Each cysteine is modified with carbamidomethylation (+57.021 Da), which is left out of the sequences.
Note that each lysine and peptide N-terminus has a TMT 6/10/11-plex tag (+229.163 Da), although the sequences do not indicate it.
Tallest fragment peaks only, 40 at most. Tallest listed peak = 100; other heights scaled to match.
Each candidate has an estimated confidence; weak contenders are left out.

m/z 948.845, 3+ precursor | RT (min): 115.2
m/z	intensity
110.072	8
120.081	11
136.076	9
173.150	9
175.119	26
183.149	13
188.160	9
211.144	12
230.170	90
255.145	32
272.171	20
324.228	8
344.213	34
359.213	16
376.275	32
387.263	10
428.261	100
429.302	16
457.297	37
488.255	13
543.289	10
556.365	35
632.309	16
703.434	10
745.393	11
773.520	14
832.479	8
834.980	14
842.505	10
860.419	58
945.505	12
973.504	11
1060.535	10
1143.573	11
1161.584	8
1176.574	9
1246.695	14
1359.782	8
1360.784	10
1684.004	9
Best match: NLVFEDNDNKLEVAELN[Deamidated]GVPR
Est. probability: 99%
PTMs: deamidation on N17; Molecular formula: C119[13C]8H204N30[15N]2O41; Calculated monoisotopic mass: 2843.5071 Da; Share of listed intensity explained: 58%; Cleavages seen: 11 of 20; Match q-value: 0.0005; From protein: Plakophilin-2 (Pkp2, Q9CQ73); Species: Mus musculus
Fragment assignments: 175.119 [y1], 272.171 [y2], 428.261 [y4], 543.289 [y5], 834.980 [y13 2+], 344.213 [b1], 457.297 [b2], 556.365 [b3], 703.434 [b4], 832.479 [b5], 1176.574 [b8], 945.505 [b12 2+], 255.145 [y2-NH3], 429.302 [a2], 120.081 [Imm-F], 230.170 [tag ion]

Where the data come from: The sample derives from Mus musculus. The study examines sex differences in mouse heart proteomes across the genetically diverse Collaborative Cross founder strains, in four core genotypes mice separating hormonal from chromosomal effects, and in embryonic day 9.5 hearts. Adult hearts were quantified with TMT 10-plex sets mixing sexes and strains or genotypes; embryonic hearts were analysed label-free. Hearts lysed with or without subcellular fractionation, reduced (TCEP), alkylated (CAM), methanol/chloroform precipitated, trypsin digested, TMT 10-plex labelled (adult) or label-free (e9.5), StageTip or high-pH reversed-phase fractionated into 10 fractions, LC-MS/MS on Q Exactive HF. The digestion used trypsin. The instrument was Q Exactive HF, and the fragmentation method was HCD.